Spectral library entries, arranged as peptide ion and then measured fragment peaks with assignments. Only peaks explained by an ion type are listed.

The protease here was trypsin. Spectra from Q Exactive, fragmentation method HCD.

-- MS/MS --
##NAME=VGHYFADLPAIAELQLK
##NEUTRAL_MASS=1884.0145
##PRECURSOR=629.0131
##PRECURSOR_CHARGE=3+
peak_mz intensity ion
101.070 0.14 imm Q
110.071 0.56 imm H
120.080 1.00 imm F
129.102 0.95 a2
130.086 0.26 y1-NH3
136.075 0.49 imm Y
141.101 0.54 int(PA-CO)
147.112 0.42 y1
157.097 0.15 b2
157.133 0.19 int(AI-CO)
169.096 0.80 int(PA)
185.127 0.13 int(AI)
191.117 0.16 int(FA-CO)
195.086 0.19 int(GH)
201.086 0.24 int(AE)
219.110 0.15 int(FA)
242.149 0.24 int(LQ)
260.196 0.24 y2
282.179 0.19 int(LPA)
294.154 0.26 b3
301.129 0.11 int(HY)
314.169 0.23 int(IAE)
358.149 0.09 int(GHY)
371.229 0.16 y3-NH3
388.254 0.22 y3
442.225 0.17 int(AELQ)
457.219 0.10 b4
491.796 0.22 y9 2+
501.334 0.25 y4
675.320 0.11 b6
701.415 0.72 y6
790.346 0.48 b7
796.498 0.10 y7-H2O
814.504 0.44 y7
875.429 0.15 a8
885.530 0.32 y8
903.433 0.50 b8
982.583 0.16 y9
Match confidence: almost certain

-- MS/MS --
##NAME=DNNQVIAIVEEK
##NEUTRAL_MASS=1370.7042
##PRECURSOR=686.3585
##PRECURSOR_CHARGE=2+
peak_mz intensity ion
129.102 1.00 y1-H2O
130.086 0.59 y1-NH3
147.112 0.88 y1
212.066 0.18 b2-H2O
230.076 0.36 b2
258.143 0.19 y2-H2O
276.155 0.20 y2
327.092 0.20 b3-NH3
344.118 0.18 b3
387.185 0.29 y3-H2O
405.196 0.18 y3
455.150 0.15 b4-NH3
472.175 0.16 b4
504.262 0.35 y4
617.345 0.13 y5
688.381 0.38 y6
801.467 0.58 y7
900.532 0.27 y8
Match confidence: almost certain

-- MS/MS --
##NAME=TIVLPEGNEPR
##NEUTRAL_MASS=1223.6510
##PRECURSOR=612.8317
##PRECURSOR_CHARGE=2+
peak_mz intensity ion
175.118 0.10 y1
185.164 0.12 int(IV-CO)
187.143 0.86 a2
199.107 0.05 int(PE-CO)
213.160 0.05 int(IV)
215.138 1.00 b2
227.102 0.07 int(PE)
255.144 0.04 y2-NH3
272.171 0.32 y2
314.205 0.45 b3
399.690 0.22 y7 2+
527.207 0.05 int(PEGNE)
572.277 0.19 y5
701.314 0.08 y6
798.371 0.74 y7
911.458 0.17 y8
1010.524 0.18 y9
Match confidence: almost certain

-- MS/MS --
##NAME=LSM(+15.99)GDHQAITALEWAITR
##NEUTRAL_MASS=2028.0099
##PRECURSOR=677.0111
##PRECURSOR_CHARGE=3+
peak_mz intensity ion
101.072 0.16 imm Q
102.055 0.23 imm E
110.071 0.18 imm H
155.081 0.16 int(TA-H2O)
157.133 0.17 int(AI-CO)
159.091 0.33 imm W
173.092 0.40 int(TA)
173.128 0.15 a2
175.119 0.39 y1
185.128 0.19 int(AI)
201.122 0.14 b2
215.139 0.24 int(IT)
243.133 0.20 int(LE)
258.125 0.11 int(WA)
259.140 0.11 y2-NH3
276.166 0.25 y2
389.250 0.35 y3
393.163 0.09 b7 2+
428.684 0.22 b8 2+
460.287 0.59 y4
526.742 0.20 b10-H2O 2+
535.746 0.09 b10 2+
562.267 0.10 b11-H2O 2+
646.364 1.00 y5
775.410 0.62 y6
856.351 0.27 b8
888.487 0.34 y7
959.531 0.12 y8
1060.563 0.16 y9
1141.527 0.11 b11
Match confidence: almost certain